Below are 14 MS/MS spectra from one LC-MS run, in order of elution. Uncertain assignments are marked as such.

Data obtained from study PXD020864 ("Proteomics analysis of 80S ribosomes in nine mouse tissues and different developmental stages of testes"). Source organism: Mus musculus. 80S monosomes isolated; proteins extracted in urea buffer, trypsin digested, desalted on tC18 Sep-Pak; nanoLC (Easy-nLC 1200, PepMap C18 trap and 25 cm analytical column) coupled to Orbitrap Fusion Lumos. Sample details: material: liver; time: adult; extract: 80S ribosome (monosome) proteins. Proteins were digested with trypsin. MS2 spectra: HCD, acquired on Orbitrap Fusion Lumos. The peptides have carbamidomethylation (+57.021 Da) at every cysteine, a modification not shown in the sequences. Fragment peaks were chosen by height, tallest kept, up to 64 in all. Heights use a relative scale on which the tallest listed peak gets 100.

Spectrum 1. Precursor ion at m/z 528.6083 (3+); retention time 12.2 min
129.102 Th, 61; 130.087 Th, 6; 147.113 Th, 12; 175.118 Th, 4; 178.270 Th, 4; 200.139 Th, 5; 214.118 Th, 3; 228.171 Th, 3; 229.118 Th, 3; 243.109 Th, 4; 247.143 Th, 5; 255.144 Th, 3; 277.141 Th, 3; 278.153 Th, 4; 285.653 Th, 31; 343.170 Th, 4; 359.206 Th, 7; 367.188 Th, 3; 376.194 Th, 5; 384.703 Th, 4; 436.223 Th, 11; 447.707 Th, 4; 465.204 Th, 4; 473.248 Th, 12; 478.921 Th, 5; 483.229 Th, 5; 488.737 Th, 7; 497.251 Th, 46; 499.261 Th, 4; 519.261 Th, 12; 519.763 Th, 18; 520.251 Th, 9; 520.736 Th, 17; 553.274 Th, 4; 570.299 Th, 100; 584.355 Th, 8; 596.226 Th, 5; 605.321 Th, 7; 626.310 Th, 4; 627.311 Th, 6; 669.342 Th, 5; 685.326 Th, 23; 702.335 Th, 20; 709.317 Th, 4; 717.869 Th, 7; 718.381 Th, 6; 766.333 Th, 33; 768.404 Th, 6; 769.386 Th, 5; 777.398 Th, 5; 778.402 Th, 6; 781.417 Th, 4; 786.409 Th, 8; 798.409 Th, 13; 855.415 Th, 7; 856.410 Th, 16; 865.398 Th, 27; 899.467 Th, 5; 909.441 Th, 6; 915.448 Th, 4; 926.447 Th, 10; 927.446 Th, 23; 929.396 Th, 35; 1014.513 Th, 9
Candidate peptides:
#1 VKQNQSTLDPNSPR - 0.99
Fragment annotation:
y1 175.118
b2 228.171
y2-NH3 255.144
y5-NH3^2+ 277.141
y5^2+ 285.653
y6^2+ 343.170
y3 359.206
b7-H2O^2+ 384.703
y4 473.248
b9-NH3^2+ 499.261
y5-NH3 553.274
y5 570.299
y6 685.326
b7-H2O 768.404
b7-NH3 769.386
b7 786.409
y7 798.409
y8 899.467
b9 1014.513

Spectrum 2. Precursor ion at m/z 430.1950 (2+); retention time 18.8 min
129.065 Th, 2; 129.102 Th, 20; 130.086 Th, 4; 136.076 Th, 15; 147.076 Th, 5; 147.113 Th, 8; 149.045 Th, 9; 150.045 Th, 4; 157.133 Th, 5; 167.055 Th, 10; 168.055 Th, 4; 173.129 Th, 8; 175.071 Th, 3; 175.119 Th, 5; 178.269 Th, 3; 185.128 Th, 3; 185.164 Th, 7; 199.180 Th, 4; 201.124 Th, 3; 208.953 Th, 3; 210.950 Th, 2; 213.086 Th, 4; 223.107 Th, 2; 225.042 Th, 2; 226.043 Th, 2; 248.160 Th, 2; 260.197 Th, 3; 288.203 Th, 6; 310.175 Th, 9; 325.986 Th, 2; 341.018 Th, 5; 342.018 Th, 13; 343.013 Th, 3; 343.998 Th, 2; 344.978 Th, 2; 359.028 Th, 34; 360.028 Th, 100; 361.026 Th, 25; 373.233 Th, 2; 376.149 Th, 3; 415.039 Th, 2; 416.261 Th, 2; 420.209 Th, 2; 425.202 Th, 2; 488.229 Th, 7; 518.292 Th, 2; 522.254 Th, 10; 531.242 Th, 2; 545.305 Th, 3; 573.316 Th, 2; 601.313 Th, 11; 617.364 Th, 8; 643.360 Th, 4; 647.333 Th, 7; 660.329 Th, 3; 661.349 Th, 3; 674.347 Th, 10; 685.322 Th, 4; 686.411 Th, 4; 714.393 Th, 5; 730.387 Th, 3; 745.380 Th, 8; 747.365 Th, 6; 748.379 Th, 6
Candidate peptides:
#1 SSYPDYK - 0.90
Fragment annotation:
y1-H2O 129.102
y1-NH3 130.086
immonium Y 136.076
a2 147.076
y1 147.113
b2 175.071
y2 310.175
y3 425.202
y4 522.254
y5 685.322

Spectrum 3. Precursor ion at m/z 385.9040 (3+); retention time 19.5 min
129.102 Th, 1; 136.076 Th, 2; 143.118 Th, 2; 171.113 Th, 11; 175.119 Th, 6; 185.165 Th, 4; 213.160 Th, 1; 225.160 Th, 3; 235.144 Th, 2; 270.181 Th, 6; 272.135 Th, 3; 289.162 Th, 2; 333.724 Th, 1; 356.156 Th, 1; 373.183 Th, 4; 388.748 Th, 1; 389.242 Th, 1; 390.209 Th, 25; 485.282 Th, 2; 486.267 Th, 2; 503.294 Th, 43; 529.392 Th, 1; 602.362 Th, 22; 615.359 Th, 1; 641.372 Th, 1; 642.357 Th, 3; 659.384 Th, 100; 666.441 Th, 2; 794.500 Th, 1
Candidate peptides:
#1 VYVQHLLKR - 0.90
Fragment annotation:
immonium Y 136.076
y1 175.119
a2 235.144
y5^2+ 333.724
y6-NH3^2+ 389.242
y5 666.441
y6 794.500

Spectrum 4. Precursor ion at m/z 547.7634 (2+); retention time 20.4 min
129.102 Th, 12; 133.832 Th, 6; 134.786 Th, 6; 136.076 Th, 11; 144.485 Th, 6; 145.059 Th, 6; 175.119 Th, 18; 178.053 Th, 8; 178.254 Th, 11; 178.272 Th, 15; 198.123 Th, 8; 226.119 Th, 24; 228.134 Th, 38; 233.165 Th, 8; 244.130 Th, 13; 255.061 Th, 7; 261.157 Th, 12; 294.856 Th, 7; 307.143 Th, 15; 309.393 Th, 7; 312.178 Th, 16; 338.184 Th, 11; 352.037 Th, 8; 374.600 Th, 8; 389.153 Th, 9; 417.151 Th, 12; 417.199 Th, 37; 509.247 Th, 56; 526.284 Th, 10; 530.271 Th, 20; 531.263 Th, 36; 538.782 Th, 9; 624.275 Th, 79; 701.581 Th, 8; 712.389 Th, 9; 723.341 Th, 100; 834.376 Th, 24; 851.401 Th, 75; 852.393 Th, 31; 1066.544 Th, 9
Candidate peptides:
#1 GSVQVDGNYR - 0.99
Fragment annotation:
immonium Y 136.076
b2 145.059
y1 175.119
b3-H2O 226.119
internal VQ 228.134
b3 244.130
y2 338.184
y7-H2O^2+ 417.199
y4 509.247
y5 624.275
y6 723.341
y7-NH3 834.376
y7 851.401

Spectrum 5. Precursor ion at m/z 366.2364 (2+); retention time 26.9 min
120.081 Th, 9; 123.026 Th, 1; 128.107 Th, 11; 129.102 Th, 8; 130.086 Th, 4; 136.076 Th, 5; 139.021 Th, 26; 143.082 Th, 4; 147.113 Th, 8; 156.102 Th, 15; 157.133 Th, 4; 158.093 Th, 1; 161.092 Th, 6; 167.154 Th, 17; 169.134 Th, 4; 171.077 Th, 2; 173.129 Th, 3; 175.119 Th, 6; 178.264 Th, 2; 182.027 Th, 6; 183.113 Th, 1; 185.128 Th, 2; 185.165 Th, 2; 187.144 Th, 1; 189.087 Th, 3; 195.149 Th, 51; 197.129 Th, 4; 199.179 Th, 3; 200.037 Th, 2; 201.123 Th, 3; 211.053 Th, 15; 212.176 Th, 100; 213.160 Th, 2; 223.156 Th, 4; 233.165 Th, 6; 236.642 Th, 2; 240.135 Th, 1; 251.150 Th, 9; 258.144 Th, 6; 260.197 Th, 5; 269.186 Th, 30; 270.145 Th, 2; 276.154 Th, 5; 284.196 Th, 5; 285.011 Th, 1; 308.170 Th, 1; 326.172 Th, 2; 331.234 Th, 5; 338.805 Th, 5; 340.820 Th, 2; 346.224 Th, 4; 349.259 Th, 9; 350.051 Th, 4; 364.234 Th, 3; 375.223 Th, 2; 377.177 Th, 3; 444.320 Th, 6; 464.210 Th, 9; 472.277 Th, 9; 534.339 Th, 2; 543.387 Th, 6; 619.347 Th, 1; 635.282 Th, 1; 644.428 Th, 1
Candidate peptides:
#1 STVLALK - 0.90
Fragment annotation:
y1-H2O 129.102
y1-NH3 130.086
y1 147.113
a2 161.092
b2-H2O 171.077
b2 189.087
y2 260.197
b3-H2O 270.145
y3 331.234
y4 444.320
b5 472.277
y5 543.387
y6 644.428

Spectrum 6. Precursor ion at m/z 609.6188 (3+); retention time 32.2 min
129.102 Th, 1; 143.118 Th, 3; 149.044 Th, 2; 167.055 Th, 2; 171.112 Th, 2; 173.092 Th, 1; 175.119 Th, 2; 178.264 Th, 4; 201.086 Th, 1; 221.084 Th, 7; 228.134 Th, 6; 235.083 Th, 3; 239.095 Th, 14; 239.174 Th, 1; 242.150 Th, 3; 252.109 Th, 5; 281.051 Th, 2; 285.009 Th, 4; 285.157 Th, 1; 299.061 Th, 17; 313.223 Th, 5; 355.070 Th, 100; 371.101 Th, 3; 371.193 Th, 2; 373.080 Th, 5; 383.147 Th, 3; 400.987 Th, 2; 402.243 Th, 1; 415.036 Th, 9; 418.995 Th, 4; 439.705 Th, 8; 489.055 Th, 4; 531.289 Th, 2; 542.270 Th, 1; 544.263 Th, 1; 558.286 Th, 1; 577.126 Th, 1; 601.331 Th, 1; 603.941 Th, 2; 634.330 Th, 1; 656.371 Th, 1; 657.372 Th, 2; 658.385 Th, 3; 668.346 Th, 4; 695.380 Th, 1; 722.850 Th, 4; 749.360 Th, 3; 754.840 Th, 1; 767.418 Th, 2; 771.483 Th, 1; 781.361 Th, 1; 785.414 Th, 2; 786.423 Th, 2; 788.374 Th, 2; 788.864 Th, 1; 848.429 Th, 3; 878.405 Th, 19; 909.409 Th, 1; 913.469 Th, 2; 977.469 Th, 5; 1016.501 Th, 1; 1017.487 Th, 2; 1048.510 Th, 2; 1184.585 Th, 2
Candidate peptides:
#1 NHMPYTNAMVHEVQR - 0.90
Fragment annotation:
y1 175.119
b2-NH3 235.083
b2 252.109
b3 383.147
y3 402.243
y4 531.289
y9^2+ 542.270
p-NH3^3+ 603.941
y5 668.346
y12^2+ 722.850
y6 767.418
y13^2+ 788.374
y10 1184.585
Probable co-eluting peptide: IQEVDAQM(ox)LR (2+, m/z 609.81): b2 242.150, b3 371.193, y5 634.330, y6 749.360, y7 848.429, y8 977.469

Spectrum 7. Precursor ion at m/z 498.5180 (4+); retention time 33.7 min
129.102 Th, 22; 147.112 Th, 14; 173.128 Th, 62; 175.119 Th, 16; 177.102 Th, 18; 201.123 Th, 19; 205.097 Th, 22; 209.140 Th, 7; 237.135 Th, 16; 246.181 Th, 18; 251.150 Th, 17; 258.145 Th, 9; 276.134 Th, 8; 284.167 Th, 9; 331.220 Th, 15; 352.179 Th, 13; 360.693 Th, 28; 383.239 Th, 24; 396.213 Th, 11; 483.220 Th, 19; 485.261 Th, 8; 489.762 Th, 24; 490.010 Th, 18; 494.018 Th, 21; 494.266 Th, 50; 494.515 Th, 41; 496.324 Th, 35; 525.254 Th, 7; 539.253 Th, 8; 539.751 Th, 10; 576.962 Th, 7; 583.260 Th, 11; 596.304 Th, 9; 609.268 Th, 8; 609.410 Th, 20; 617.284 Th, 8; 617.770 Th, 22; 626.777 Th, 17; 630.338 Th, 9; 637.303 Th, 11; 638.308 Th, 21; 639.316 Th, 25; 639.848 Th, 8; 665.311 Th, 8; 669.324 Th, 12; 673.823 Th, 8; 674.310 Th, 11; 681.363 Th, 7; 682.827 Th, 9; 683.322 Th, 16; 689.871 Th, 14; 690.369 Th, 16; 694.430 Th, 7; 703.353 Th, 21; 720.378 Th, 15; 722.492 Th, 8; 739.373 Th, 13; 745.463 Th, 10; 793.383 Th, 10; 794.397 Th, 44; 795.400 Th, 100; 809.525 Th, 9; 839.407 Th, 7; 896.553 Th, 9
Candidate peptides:
#1 QQKDLTEDHSSLLLHVK - 0.99
Fragment annotation:
y1-H2O 129.102
y1 147.112
internal SL-CO 173.128
internal SL 201.123
internal HV-CO 209.140
internal HV 237.135
y2 246.181
internal LH 251.150
y3 383.239
b4-NH3 483.220
p-H2O^4+ 494.018
p-NH3^4+ 494.266
p-NH3^4+ isotope 494.515
y4 496.324
b9-H2O^2+ 539.253
b9-NH3^2+ 539.751
b10-NH3^2+ 583.260
b5-NH3 596.304
y5 609.410
b11-NH3^2+ 626.777
y11-H2O^2+ 630.338
y12-NH3^2+ 681.363
b12-H2O^2+ 682.827
b12-NH3^2+ 683.322
y12^2+ 689.871
y12^2+ isotope 690.369
y6 722.492
b13-H2O^2+ 739.373
y7 809.525
y8 896.553

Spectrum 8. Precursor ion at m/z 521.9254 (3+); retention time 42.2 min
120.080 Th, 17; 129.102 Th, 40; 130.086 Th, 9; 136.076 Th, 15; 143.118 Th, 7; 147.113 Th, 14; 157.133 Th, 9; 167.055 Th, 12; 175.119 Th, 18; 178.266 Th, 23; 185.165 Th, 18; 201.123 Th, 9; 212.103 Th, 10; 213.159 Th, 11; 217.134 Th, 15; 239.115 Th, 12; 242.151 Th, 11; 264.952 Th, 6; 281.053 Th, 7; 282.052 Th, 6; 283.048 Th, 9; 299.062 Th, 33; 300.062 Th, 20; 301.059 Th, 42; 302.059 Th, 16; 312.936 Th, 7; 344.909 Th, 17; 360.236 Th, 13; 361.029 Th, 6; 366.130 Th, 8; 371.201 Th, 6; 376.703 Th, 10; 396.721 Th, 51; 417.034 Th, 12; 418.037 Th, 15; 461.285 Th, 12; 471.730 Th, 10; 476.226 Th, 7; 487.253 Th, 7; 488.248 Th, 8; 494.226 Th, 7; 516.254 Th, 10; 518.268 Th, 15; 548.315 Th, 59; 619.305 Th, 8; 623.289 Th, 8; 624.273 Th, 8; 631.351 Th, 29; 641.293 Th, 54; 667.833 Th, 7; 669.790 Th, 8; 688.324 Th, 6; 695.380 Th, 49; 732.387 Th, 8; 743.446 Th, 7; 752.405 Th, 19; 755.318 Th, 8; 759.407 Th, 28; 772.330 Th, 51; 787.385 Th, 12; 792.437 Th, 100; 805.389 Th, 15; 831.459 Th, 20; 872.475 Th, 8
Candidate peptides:
#1 KSDYFMPFSTGKR - 0.99
Fragment annotation:
immonium F 120.080
immonium Y 136.076
y1 175.119
y3 360.236
internal SDY 366.130
y7^2+ 396.721
y4 461.285
b4 494.226
p-NH3^3+ 516.254
y5 548.315
b5 641.293
y6 695.380
b6 772.330
y7 792.437

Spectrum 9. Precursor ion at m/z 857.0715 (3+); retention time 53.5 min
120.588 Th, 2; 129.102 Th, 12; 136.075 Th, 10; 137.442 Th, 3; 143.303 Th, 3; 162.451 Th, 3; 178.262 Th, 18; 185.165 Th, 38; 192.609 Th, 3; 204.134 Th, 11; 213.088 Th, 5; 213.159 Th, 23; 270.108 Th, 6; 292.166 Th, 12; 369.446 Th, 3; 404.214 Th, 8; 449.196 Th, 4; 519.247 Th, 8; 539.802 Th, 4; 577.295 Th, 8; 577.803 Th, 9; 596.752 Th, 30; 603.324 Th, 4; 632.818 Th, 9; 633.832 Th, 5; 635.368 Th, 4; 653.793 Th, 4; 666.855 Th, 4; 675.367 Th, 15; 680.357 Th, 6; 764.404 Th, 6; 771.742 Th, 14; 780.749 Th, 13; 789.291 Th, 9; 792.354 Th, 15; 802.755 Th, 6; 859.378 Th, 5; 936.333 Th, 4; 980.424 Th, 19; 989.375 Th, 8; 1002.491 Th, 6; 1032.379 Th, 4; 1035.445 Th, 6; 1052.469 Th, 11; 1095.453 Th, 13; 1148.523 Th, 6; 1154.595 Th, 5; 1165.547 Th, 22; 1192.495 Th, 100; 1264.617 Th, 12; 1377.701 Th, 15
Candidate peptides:
#1 IVYKMEKDEQIPDGMCIDAEGK - 0.99
Fragment annotation:
y1-H2O 129.102
immonium Y 136.075
a2 185.165
y2 204.134
internal PD 213.088
b2 213.159
internal PDG 270.108
internal YK 292.166
y4 404.214
y5 519.247
y11^2+ 596.752
b10^2+ 632.818
b5 635.368
b11-H2O^2+ 680.357
b6 764.404
y7 792.354
y9 980.424
y10 1095.453
y11 1192.495
b10 1264.617
b11 1377.701

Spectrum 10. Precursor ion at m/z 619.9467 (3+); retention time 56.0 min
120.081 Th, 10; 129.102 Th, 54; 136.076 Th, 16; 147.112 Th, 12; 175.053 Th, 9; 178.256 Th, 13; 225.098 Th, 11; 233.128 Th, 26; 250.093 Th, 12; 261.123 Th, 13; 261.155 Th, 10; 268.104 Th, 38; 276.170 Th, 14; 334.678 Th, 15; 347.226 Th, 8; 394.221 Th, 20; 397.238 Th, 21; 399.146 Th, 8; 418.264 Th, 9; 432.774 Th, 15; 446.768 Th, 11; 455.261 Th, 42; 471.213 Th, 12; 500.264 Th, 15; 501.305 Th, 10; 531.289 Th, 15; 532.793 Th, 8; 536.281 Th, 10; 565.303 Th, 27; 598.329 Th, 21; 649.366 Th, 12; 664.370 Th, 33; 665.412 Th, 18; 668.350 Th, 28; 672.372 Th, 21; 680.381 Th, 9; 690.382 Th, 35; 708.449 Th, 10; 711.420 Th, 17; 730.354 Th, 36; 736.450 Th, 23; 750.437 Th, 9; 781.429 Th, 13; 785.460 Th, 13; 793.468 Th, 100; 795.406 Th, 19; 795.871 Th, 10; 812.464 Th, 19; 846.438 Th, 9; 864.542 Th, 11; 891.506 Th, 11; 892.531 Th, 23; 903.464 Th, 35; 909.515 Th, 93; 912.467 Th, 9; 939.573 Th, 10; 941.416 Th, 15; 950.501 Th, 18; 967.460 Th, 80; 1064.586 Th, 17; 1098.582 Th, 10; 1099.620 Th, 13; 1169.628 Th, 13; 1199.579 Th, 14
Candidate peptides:
#1 NH(ox)MPYTDAMIHEVQR - 0.80
#2 NHM(ox)PYTDAMIHEVQR - 0.20
The doubt is over which residue is modified.
Fragment annotation (first sequence):
immonium Y 136.076
b2-H2O 250.093
b2 268.104
y5^2+ 334.678
b3 399.146
y4 531.289
y5 668.350
y12^2+ 730.354
y6 781.429
y13^2+ 795.871
y7 912.467
y10 1199.579
Probable co-eluting peptide: LNRLPAAGVGDMVM(ox)ATVK (3+, m/z 620.33): y1 147.112, y3 347.226, y4 418.264, y5 565.303, y6 664.370, b6 665.412, b7 736.450, b8 793.468, y7 795.406, b9 892.531, y9 967.460, b11 1064.586

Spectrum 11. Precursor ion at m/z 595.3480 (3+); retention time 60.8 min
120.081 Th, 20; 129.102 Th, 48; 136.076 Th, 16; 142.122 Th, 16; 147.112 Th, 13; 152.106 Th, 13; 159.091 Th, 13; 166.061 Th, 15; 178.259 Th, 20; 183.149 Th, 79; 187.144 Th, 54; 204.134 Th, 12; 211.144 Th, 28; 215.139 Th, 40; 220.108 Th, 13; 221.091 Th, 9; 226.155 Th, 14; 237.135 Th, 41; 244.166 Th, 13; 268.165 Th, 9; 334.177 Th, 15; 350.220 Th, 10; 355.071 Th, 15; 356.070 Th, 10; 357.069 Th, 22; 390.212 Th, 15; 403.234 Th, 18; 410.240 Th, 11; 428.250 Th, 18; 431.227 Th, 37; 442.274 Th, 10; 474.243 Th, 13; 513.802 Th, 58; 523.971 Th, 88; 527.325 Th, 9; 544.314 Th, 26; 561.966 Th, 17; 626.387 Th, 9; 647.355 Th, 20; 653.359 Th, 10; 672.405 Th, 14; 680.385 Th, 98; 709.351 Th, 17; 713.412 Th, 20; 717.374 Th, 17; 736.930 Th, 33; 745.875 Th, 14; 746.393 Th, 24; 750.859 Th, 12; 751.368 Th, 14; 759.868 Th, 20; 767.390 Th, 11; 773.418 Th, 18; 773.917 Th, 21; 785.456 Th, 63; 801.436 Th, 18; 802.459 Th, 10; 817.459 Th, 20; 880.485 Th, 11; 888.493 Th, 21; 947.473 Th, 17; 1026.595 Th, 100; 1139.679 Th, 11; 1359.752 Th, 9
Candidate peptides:
#1 LTPIGYIPKENALNLK - 0.99
Fragment annotation:
y1-H2O 129.102
immonium Y 136.076
y1 147.112
a2 187.144
b2 215.139
y4^2+ 244.166
internal PIG 268.165
internal IGY 334.177
internal PIGY 431.227
y9^2+ 513.802
y14^3+ 523.971
internal PIGYI 544.314
internal PKENAL 653.359
y6 672.405
y12^2+ 680.385
y13^2+ 736.930
y14^2+ 785.456
y9 1026.595
y10 1139.679
y12 1359.752

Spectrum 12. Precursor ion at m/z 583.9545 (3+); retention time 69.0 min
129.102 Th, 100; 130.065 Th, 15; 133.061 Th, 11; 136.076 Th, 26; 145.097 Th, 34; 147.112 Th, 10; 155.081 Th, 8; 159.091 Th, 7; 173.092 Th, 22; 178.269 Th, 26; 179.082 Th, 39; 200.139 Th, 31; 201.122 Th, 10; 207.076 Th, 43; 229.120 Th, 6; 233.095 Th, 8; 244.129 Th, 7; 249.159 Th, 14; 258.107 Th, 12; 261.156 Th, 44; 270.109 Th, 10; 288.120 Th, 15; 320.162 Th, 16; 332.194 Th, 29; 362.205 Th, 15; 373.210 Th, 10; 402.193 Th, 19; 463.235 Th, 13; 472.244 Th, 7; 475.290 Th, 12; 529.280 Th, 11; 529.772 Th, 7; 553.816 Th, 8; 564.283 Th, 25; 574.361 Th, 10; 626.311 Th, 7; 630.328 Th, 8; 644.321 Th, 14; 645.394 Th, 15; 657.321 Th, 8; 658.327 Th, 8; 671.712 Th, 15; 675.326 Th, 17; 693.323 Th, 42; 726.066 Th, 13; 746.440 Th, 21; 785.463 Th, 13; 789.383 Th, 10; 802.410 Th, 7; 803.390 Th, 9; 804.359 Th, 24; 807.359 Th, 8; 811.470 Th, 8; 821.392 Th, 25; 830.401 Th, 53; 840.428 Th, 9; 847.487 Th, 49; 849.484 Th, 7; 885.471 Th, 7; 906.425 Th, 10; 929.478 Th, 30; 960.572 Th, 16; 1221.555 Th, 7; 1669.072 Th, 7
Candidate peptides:
#1 ATDLKDWVQETMAKN - 0.99
Fragment annotation:
y1 133.061
a2 145.097
b2-H2O 155.081
immonium W 159.091
b2 173.092
internal AK 200.139
internal DL-CO 201.122
internal DL 229.120
internal TM 233.095
y2-NH3 244.129
internal QE 258.107
y2 261.156
b3-H2O 270.109
b3 288.120
y3 332.194
y7-H2O^2+ 402.193
y4 463.235
internal DLKD 472.244
b9^2+ 529.280
y5 564.283
b6-H2O 626.311
b6 644.321
y11^2+ 675.326
y6 693.323
y13^2+ 789.383
a7 802.410
y7-NH3 804.359
y7 821.392
b7 830.401
b8 929.478
y10 1221.555

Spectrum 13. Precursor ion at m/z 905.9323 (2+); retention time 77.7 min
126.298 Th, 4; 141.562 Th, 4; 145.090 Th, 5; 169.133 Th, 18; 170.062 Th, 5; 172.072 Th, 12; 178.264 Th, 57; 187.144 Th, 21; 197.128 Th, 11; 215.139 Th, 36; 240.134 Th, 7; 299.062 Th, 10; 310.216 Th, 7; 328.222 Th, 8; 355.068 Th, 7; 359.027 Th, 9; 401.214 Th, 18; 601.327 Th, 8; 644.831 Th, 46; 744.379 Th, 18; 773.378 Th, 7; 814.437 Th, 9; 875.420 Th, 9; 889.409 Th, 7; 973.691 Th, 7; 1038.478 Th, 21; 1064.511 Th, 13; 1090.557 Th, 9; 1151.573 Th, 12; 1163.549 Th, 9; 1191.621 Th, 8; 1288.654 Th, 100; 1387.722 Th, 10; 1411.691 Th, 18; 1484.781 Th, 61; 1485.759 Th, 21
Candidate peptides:
#1 GNIDPYIYMPFGNGPR - 0.90
Fragment annotation:
b2 172.072
y7 744.379
b7 773.378
y8 875.420
y9 1038.478
y10 1151.573
y12 1411.691
Probable co-eluting peptide: TLLPVPTFENVSIPER (2+, m/z 906.50): b2 215.139, b3 328.222, y3 401.214, y5 601.327, y7 814.437, y9 1090.557, y11 1288.654, y12 1387.722, y13 1484.781

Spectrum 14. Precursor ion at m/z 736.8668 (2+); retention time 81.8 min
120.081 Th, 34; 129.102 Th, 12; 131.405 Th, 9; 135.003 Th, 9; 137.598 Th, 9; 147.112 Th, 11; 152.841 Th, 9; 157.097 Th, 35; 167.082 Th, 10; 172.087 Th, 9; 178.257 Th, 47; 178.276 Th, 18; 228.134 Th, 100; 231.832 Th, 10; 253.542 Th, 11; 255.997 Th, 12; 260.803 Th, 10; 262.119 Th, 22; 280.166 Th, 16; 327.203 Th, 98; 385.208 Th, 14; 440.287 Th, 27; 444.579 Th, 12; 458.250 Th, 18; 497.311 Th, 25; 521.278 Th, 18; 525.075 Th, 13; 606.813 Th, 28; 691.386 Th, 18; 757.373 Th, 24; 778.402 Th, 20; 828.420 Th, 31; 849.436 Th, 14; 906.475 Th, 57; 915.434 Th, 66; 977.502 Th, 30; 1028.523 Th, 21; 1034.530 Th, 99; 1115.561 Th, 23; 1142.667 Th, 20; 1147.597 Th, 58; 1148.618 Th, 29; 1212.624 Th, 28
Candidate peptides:
#1 (ac)-AFPSLSAGQNPWR - 0.99
Fragment annotation:
immonium F 120.081
internal PSLS 385.208
y3 458.250
y11^2+ 606.813
y6 757.373
y7 828.420
y8 915.434
y9 1028.523
y10 1115.561
y11 1212.624